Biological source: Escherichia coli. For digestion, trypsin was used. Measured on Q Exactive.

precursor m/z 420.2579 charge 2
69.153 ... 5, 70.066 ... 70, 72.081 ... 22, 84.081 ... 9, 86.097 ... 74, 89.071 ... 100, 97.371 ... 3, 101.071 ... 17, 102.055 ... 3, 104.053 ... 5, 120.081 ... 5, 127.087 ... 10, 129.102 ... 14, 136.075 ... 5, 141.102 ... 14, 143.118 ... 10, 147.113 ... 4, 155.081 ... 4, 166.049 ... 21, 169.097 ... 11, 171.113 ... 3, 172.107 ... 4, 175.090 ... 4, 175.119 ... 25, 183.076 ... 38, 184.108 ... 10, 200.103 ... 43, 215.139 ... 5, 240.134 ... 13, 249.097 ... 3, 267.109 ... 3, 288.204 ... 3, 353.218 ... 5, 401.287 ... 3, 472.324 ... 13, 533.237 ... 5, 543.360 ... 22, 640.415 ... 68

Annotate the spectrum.
y1 at 175.119, y2 at 288.204, y3 at 401.287, y4 at 472.324, y5 at 543.360, y6 at 640.415, b2 at 200.103, b2-NH3 at 183.076, a2 at 172.107, int PA-CO at 141.102, int PA at 169.097, int PAA at 240.134, int PAAI at 353.218, imm P at 70.066, imm L/I at 86.097, imm Q at 101.071

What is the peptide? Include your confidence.
AQPAAIIR (confident, 99%)